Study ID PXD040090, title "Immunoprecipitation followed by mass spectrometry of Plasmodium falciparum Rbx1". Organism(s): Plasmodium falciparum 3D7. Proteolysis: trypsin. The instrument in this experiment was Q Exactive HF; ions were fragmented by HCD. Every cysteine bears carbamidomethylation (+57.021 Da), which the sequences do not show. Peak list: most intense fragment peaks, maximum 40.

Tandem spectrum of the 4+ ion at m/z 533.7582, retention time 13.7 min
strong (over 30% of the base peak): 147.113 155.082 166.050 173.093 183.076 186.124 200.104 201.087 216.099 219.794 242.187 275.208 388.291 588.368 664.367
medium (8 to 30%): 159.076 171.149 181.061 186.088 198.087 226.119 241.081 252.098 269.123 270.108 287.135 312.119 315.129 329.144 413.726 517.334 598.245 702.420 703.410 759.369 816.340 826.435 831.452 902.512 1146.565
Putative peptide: AQEASQGEGKDEAENAELKK, confident
Modifications: none | Precursor error: +0.4 ppm | Matched intensity: 45% | Cleavages seen: 11 of 19 | Protein match: Rhoptry neck protein 3 (PF3D7_1252100, Q8I4R5) | Location: 978-997 | Taxon: Plasmodium falciparum | Neutral mass: 2131.004 Da
Interpreted peaks: y1 at 147.11, b2-NH3 at 183.08, b2 at 200.10, int(ASQ-H2O) at 269.12, y2 at 275.21, int(ASQ) at 287.14, b3-NH3 at 312.12, int(QGE) at 315.13, b3 at 329.14, y3 at 388.29, y4 at 517.33, y5 at 588.37, b6-NH3 at 598.25, y6 at 702.42, y14^2 at 759.37, y7 at 831.45, y10 at 1146.57